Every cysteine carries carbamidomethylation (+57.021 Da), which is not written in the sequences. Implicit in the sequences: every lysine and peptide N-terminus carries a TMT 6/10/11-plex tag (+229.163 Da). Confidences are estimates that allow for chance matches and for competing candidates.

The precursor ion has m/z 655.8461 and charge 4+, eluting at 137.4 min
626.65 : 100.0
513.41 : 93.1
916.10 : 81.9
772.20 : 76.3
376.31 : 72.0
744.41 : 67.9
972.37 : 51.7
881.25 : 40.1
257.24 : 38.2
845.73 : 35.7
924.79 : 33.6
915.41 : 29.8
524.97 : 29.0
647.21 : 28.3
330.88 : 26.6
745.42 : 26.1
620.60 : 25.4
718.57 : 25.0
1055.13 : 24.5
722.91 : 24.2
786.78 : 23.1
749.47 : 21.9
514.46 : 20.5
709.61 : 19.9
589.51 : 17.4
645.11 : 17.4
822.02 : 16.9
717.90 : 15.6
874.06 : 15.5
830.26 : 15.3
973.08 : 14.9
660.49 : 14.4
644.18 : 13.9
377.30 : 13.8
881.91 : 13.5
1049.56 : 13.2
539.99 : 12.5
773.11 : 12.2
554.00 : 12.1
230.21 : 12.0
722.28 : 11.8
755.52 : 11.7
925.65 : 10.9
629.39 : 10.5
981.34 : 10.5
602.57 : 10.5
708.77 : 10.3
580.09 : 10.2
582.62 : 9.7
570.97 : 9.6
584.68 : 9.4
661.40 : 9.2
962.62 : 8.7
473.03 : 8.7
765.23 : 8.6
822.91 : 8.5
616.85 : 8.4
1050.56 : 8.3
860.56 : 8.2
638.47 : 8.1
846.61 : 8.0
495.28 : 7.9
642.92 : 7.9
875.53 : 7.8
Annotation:
376.31: y1 +K
513.41: y2 +H
257.24: y2^2
660.49: y3 +F
330.88: y3^2
860.56: y5 +SL
539.99: y7^2 +FA
589.51: y8^2 +V
717.90: y10^2 +QE
786.78: y11^2 +H
830.26: y12^2 +S
626.65: y14^3 +MS
629.39: b5
744.41: b6 +D
875.53: b7 +M
962.62: b8 +S
1049.56: b9 +S
722.28: b12^2 +HQE
772.20: b13^2 +V
845.73: b14^2 +F
881.25: b15^2 +A
924.79: b16^2 +S
981.34: b17^2 +L
495.28: y2-18
755.52: y4-18
377.30: y1 M+1
514.46: y2 M+1
745.42: b6 M+1
1050.56: b9 M+1
ID: VSGGVDMSSHQEVFASLFHK, probability 99%
Modifications: only the fixed ones
Molecular formula: C111[13C]8H184N28[15N]2O34S
Error: +1.2 ppm
Matched intensity: 57%
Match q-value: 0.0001
From protein: Inverted formin-2 (INF2, Q27J81)
Protein positions: 262-281
Organism: Homo sapiens
Order not shown by the fragments: V1-V5, Q11-E12

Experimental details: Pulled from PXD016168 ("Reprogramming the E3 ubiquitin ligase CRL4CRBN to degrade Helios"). organism=Homo sapiens. Conditions of this sample: run type: fraction series; strain: Jurkat; material: cells; health: T-cell acute lymphoblastic leukemia cell line; time: 4 hours; tmt channels: vehicle (DMSO) x3, ALV1 1 µM, ALV2 1 µM; fraction: 10. Digestion was done with trypsin. These are CID spectra acquired on Orbitrap Fusion Lumos. MS2 resolution: low (0.5 m/z tolerance).